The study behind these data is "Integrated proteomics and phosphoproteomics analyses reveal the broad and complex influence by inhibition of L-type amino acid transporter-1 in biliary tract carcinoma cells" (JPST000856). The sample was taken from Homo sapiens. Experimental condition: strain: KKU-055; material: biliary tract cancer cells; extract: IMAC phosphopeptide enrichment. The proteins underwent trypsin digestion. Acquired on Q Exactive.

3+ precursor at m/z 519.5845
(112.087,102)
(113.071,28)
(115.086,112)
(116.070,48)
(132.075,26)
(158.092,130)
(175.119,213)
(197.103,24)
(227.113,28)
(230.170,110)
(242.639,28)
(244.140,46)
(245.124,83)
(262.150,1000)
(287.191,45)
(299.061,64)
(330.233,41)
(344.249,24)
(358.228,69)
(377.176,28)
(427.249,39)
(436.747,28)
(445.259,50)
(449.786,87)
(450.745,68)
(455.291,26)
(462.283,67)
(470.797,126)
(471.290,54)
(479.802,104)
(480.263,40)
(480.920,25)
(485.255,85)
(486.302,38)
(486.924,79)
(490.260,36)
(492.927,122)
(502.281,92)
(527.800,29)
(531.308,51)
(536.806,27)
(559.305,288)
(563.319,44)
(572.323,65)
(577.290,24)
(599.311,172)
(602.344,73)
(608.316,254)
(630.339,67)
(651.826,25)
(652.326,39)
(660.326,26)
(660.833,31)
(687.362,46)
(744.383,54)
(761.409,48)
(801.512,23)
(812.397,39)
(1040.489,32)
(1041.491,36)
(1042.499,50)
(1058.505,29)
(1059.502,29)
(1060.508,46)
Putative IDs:
1. (+229.16)-GASGGAGGRS(+79.97)LDSR - 99%
Elemental formula: C55[13C]4H103N21[15N]O25P; Calculated mass: 1555.7307 Da; Error: +0.6 ppm; Explained intensity: 61%; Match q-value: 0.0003; Source protein: TSC22 domain family protein 4 (TSC22D4, Q9Y3Q8); Protein's organism: Homo sapiens; Precursor neutral mass: 1555.732 Da; Stretches of unproven order: none
Assigned peaks:
(112.087,102) = immonium R-NH3
(113.071,28) = ?
(115.086,112) = ?
(116.070,48) = ?
(132.075,26) = ?
(158.092,130) = y1-NH3
(175.119,213) = y1
(197.103,24) = ?
(227.113,28) = ?
(230.170,110) = tag ion
(242.639,28) = ?
(244.140,46) = y2-H2O
(245.124,83) = y2-NH3
(262.150,1000) = y2
(287.191,45) = b1
(299.061,64) = ?
(330.233,41) = a2
(344.249,24) = ?
(358.228,69) = b2
(377.176,28) = y3
(427.249,39) = b3-H2O
(436.747,28) = ?
(445.259,50) = b3
(449.786,87) = ?
(450.745,68) = b9++
(455.291,26) = ?
(462.283,67) = ?
(470.797,126) = ?
(471.290,54) = ?
(479.802,104) = ?
(480.263,40) = ?
(480.920,25) = ?
(485.255,85) = b10-H3PO4++
(486.302,38) = ?
(486.924,79) = parent-H3PO4+++
(490.260,36) = y4
(492.927,122) = ?
(502.281,92) = b4
(527.800,29) = ?
(531.308,51) = a5
(536.806,27) = ?
(559.305,288) = b5
(563.319,44) = ?
(572.323,65) = ?
(577.290,24) = ?
(599.311,172) = b12-H3PO4++
(602.344,73) = a6
(608.316,254) = ?
(630.339,67) = b6
(651.826,25) = ?
(652.326,39) = ?
(660.326,26) = ?
(660.833,31) = ?
(687.362,46) = b7
(744.383,54) = b8
(761.409,48) = ?
(801.512,23) = ?
(812.397,39) = ?
(1040.489,32) = ?
(1041.491,36) = ?
(1042.499,50) = ?
(1058.505,29) = ?
(1059.502,29) = ?
(1060.508,46) = ?